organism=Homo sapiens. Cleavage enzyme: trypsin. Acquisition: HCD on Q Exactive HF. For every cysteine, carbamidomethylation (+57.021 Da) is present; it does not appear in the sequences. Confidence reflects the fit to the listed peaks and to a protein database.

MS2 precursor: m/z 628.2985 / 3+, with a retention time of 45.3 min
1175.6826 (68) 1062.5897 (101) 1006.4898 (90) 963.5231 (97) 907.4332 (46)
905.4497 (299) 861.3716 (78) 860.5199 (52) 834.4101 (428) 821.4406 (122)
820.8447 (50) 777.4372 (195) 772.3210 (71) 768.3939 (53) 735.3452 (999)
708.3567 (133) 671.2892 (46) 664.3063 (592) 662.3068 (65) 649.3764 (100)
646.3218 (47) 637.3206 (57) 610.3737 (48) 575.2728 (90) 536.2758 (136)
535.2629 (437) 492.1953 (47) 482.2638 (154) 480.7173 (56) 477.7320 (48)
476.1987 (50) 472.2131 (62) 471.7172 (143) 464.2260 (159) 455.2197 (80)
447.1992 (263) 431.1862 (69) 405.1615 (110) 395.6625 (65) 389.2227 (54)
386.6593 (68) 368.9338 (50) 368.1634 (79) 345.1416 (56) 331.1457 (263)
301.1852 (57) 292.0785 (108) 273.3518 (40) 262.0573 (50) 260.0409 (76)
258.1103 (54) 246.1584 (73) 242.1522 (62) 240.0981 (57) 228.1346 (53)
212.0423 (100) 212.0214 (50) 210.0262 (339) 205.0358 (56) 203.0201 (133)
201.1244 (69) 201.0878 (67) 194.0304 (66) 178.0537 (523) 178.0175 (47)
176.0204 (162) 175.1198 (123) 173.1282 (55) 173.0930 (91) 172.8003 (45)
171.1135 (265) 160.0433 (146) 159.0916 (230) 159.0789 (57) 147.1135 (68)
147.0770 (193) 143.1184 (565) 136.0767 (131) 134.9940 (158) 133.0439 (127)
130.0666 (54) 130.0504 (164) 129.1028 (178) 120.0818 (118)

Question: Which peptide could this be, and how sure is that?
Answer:
* AVCMLSNTTAVAEAW[Dioxidation]AR | fairly confident

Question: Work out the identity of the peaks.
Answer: 133.04: imm(C(cam)), 143.12: a2, 159.09: imm(W), 171.11: b2, 173.09: int. TA, 173.13: int. LS-CO, 175.12: y1, 201.09: int. AE, 201.12: int. LS, 242.15: int. AVA, 246.16: y2, 292.08: int. CM, 331.15: b3, 405.16: int. CML, 447.20: y3-NH3, 464.23: y3, 492.20: int. CMLS, 535.26: y4, 575.27: b5, 662.31: b6, 664.31: y5, 735.35: y6, 834.41: y7, 905.45: y8, 1006.49: y9

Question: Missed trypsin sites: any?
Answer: No site was missed.

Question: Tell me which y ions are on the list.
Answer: y1, y2, y3, y4, y5, y6, y7, y8 and y9.